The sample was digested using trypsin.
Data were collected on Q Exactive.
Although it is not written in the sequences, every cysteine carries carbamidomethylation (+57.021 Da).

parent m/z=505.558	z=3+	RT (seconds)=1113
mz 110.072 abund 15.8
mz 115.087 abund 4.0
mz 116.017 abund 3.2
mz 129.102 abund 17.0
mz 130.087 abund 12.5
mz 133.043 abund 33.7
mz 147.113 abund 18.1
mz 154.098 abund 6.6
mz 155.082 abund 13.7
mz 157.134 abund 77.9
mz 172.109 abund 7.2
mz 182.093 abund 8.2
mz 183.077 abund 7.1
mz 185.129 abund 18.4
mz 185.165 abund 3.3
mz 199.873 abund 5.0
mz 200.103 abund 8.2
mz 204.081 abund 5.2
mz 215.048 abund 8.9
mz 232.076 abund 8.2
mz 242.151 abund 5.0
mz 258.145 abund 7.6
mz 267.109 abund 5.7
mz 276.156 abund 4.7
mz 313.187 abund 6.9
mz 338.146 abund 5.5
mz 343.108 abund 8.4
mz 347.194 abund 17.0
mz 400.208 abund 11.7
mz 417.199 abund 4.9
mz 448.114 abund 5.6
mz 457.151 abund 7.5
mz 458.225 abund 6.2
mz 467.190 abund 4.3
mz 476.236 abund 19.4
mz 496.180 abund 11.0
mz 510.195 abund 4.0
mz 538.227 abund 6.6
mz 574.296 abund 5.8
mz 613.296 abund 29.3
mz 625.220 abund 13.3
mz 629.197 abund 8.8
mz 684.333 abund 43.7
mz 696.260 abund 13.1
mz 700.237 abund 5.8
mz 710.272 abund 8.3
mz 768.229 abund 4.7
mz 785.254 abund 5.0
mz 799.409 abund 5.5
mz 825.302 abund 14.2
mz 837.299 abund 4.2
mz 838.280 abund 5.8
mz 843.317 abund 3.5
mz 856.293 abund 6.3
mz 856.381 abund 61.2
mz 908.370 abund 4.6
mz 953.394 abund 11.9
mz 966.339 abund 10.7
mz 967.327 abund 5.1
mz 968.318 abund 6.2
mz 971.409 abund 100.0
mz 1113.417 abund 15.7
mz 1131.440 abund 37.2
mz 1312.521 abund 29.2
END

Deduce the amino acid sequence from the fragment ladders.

The precursor ion at m/z 505.558 carries charge 3+, so its neutral mass is 1513.652 Da.

y ladder, starting at 19.018 for water plus a proton, read from the C-terminus:
y1 147.113: +128.095 = K
y2 276.156: +129.043 = E
y3 347.194: +71.038 = A
y4 476.236: +129.042 = E
y5 613.296: +137.060 = H
y6 684.333: +71.037 = A
y8 856.381: +172.048 = a gap that could be D + G
y9 971.409: +115.028 = perhaps D
y10 1131.440: +160.031 = C(+57.02)
Taking the last y ion from MH+ leaves 383.22 = a stretch of undetermined residues

b series read N-terminus first; origin at a proton (1.007):
b2 185.129: +184.122 = a gap that could be A + L/I
b3 313.187: +128.058 = Q

Joining the ladders at b 313.187 and y 1131.440: 71.04 = A

Together the steps give <gap 184.122>QAC<gap 115.028><gap 172.048>AHEAEK, with each open stretch written as its mass.

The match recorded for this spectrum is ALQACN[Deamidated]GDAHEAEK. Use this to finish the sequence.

The gap of 184.122 is AL, calculated 184.121.
The gap of 115.028 is N[Deamidated], calculated 115.027.
The gap of 172.048 is GD, calculated 172.048.
The whole peptide comes to 1513.647 Da, against 1513.652 measured.

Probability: 99%
Assignments: y1 147.11, y2 276.16, y3 347.19, y4 476.24, y5 613.30, y6 684.33, y8 856.38, y9 971.41, y10 1131.44, b2 185.13, b3 313.19, y1-H2O 129.10, y1-NH3 130.09, y2-H2O 258.15, y4-H2O 458.23, y9-H2O 953.39, y12-H2O 1312.52, a2 157.13, int(QA-CO) 172.11, int(QA) 200.10, int(AC-CO) 204.08, int(AC) 232.08, int(LQ) 242.15, int(HE) 267.11, int(AHE) 338.15, int(CN[Deamidated]GD) 448.11, int(HEAE) 467.19, imm H 110.07, imm C(cam) 133.04